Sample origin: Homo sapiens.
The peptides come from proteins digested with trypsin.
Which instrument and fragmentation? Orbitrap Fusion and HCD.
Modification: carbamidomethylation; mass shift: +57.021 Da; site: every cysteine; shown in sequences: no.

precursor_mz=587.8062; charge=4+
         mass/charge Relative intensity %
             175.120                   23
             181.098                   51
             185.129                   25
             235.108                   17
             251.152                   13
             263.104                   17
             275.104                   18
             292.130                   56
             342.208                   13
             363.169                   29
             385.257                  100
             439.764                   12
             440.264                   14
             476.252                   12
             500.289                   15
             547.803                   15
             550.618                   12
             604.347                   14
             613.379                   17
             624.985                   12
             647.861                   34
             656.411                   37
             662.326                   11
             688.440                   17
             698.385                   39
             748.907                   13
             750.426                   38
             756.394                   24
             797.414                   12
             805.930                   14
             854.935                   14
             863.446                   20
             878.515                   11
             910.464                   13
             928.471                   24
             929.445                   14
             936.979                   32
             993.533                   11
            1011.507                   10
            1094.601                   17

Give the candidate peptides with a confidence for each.
1. YQAIFDNTTSLTDKHLDPIR: 99%

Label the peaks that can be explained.
385.257: y3
292.130: b2
698.385: y12^2+
750.426: y6
647.861: y11^2+
936.979: y16^2+
363.169: b3
185.129: int AI
928.471: y16-NH3^2+
175.120: y1
863.446: y15^2+
275.104: b2-NH3
263.104: int FD
235.108: int FD-CO
1094.601: y9
547.803: y9^2+
500.289: y4
854.935: y15-NH3^2+
805.930: y14^2+
604.347: y10^2+
251.152: int HL
748.907: y13^2+
476.252: b4
439.764: y7^2+
797.414: y14-NH3^2+
624.985: y16^3+
878.515: y7

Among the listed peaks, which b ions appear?
b2, b3 and b4.

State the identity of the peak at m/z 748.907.
The peak at m/z 748.907 comes from y13^2+, that is, the last 13 residues (TTSLTDKHLDPIR), charge 2+.

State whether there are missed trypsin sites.
No cut occurred after K14, so the count is 1.